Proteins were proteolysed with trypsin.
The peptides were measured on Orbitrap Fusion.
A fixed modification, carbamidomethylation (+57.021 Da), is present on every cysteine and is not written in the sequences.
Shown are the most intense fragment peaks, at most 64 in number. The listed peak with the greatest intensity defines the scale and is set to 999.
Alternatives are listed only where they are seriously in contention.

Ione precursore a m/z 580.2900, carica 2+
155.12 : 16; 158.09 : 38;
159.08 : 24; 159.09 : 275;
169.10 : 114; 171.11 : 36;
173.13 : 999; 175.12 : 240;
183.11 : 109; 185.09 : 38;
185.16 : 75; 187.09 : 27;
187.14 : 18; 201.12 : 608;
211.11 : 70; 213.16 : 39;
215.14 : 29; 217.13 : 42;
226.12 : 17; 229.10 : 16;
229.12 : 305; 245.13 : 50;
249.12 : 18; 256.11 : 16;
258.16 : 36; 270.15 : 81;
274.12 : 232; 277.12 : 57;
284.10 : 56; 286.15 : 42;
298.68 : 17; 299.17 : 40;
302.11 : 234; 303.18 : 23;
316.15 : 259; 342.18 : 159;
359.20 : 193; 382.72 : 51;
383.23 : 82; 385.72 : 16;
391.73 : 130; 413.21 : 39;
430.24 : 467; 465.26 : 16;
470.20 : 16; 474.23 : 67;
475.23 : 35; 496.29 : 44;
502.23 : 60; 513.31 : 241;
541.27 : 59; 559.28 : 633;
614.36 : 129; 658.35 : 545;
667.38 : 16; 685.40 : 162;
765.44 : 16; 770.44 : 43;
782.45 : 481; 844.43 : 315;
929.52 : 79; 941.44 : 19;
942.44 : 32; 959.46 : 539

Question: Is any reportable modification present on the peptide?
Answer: No modification to report.

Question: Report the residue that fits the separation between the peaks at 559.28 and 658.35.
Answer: Here the gap is 99.07, a match for valine (V) with its residue mass of 99.07.

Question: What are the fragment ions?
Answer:
175.12: y1 +R
359.20: y3 +PS
430.24: y4 +A
559.28: y5 +E
658.35: y6 +V
844.43: y7 +W
959.46: y8 +D
201.12: b2 +SI
316.15: b3 +D
502.23: b4 +W
158.09: y1-NH3
245.13: y2-NH3
342.18: y3-NH3
413.21: y4-NH3
541.27: y5-H2O
941.44: y8-H2O
183.11: b2-H2O
173.13: a2
474.23: a4
169.10: int. AP
185.09: int. PS
229.12: int. ID
258.16: int. WV-CO
274.12: int. DW-CO
286.15: int. WV
302.11: int. DW
159.09: immonium W

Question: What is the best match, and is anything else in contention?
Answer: SIDWVEAPSR, 99%

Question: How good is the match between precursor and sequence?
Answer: The theoretical m/z is 580.2907, which gives an error of -1.3 ppm.